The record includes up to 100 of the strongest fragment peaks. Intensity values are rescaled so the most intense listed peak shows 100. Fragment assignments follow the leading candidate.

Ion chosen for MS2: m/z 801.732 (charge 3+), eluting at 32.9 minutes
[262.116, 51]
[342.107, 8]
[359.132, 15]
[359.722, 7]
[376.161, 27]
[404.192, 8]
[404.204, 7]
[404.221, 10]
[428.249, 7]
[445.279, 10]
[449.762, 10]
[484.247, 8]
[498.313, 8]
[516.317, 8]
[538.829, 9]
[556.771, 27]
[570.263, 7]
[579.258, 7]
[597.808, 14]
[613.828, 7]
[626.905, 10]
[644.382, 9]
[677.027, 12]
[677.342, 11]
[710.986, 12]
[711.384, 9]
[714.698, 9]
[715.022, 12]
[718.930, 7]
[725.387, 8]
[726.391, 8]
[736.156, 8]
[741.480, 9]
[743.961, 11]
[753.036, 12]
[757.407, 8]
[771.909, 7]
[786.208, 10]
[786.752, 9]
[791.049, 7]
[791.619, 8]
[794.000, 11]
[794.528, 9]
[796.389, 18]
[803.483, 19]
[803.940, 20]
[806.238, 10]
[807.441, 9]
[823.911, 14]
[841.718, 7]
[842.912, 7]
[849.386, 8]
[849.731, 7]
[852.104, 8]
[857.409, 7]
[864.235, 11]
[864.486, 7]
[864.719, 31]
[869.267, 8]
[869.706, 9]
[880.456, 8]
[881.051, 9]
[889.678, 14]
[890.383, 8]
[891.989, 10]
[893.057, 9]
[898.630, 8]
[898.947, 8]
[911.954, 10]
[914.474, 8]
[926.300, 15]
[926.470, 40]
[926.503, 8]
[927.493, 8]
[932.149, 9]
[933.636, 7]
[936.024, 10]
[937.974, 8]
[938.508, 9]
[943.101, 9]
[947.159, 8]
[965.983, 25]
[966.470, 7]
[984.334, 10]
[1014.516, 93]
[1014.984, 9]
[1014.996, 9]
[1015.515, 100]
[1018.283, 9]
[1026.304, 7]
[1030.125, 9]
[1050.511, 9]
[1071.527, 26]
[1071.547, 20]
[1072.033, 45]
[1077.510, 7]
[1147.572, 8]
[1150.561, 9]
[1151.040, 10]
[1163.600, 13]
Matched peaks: 445.279: y4, 516.317: y5, 644.382: y6, 807.441: y7, 404.221: y7 2+, 1163.600: y11, 725.387: y14 2+, 880.456: y16 2+, 965.983: y18 2+, 1014.516: y19 2+, 1071.527: y20 2+, 262.116: b2, 376.161: b3, 428.249: y4-NH3, 359.132: b3-NH3, 579.258: internal PGNYF, 1072.033: y20 2+ 13C
Candidate: NFNPGNYFTKGGADLYQAQLKG [0.90]
Molecular formula: C109H159N29O33
Matched intensity: 28%
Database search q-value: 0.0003
Protein match: Semenoclotin (Q62216)
Species: Mus musculus
Precursor neutral mass: 2402.174 Da

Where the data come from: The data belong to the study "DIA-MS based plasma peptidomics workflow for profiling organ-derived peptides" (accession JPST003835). This sample is of Mus musculus origin. Endogenous peptide extraction from mouse plasma (6 µL equivalent) and organs (400 µg equivalent); timsTOF HT LC-MS with DDA and DIA acquisition; some liver DDA runs compare precursor charge ranges 1-5 and 2-5. Recorded for this sample: material: muscle; extract: endogenous peptide extract. Data were acquired on peptides that had not been treated with a protease. Data were collected on timsTOF HT.